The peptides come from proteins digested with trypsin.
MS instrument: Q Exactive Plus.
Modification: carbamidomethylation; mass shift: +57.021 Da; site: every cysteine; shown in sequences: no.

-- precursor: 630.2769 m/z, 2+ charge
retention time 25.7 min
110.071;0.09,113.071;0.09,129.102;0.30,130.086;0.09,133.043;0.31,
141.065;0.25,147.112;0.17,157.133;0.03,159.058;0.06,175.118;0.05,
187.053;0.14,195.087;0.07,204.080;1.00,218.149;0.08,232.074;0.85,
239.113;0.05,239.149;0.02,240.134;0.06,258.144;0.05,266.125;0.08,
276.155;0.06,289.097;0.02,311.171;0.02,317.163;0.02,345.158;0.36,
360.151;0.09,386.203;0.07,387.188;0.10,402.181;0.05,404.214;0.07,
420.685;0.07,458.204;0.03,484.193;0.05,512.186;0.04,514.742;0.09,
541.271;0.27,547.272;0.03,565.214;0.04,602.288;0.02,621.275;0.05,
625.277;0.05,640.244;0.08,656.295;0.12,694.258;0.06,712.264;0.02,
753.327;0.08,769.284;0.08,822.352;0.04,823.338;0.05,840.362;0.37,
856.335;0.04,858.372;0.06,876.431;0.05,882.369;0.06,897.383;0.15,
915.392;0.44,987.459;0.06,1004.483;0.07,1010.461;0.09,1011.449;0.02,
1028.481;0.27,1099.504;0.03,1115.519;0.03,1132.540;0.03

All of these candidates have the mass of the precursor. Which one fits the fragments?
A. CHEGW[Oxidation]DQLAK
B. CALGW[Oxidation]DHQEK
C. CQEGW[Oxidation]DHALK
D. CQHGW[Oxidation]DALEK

CALGW[Oxidation]DHQEK, listed as B. Matched b and y ions by option: 3 for A, 15 for B, 3 for C and 4 for D.

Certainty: 90%
Annotated peaks: immonium H = 110.071, y1-H2O+ = 129.102, y1-NH3+ = 130.086, a1+ = 133.043, y1+ = 147.112, a2+ = 204.080, b2+ = 232.074, y2-H2O+ = 258.144, HQ internal = 266.125, y2+ = 276.155, a3+ = 317.163, b3+ = 345.158, y3-H2O+ = 386.203, y3-NH3+ = 387.188, b4+ = 402.181, y3+ = 404.214, y6-H2O++ = 420.685, y7++ = 458.204, b8-NH3++ = 484.193, GW[Oxidation]DH internal = 512.186, y8++ = 514.742, y4+ = 541.271, precursor-H2O++ = 621.275, y5+ = 656.295, y6-H2O+ = 840.362, b7+ = 856.335, y6+ = 858.372, y7-H2O+ = 897.383, y7+ = 915.392, y8-H2O+ = 1010.461, y8-NH3+ = 1011.449, y8+ = 1028.481, y9+ = 1099.504